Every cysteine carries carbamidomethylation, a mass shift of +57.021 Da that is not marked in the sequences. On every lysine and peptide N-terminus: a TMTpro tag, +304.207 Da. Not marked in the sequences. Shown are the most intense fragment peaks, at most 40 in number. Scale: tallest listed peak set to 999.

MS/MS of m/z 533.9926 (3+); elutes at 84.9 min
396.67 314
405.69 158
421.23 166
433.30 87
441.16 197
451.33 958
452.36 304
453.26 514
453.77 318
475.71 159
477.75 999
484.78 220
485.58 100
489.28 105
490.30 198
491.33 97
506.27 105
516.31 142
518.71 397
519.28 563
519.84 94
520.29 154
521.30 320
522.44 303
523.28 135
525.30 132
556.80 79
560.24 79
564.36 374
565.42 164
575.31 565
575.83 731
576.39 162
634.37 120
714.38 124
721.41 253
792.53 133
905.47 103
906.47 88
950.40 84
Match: TTIVDAMLK
Reliability: 0.90
PTMs: only the fixed ones
Theoretical neutral mass: 1598.9563 Da
Intensity explained: 38%
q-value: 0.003
Ions assigned:
- 433.30: y1-H2O
- 441.16: y5²⁺
- 451.33: y1
- 452.36: y1 iso1
- 453.26: b6²⁺
- 489.28: b2-H2O
- 519.28: b7²⁺
- 564.36: y2
- 565.42: y2 iso1
- 575.31: b8²⁺
- 905.47: b6

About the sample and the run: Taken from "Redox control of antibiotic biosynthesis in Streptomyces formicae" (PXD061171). The sample is from Streptomyces formicae. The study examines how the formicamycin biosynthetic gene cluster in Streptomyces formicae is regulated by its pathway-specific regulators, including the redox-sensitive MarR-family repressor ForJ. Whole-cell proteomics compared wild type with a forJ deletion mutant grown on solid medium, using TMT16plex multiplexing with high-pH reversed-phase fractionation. Experimental condition: material: whole-cell biomass; medium: SFM agar; time: 5 days growth. Digested with trypsin. Instrument used: Orbitrap Eclipse. Fragmentation used: CID. The fragment scans are low resolution (about ±0.5 m/z).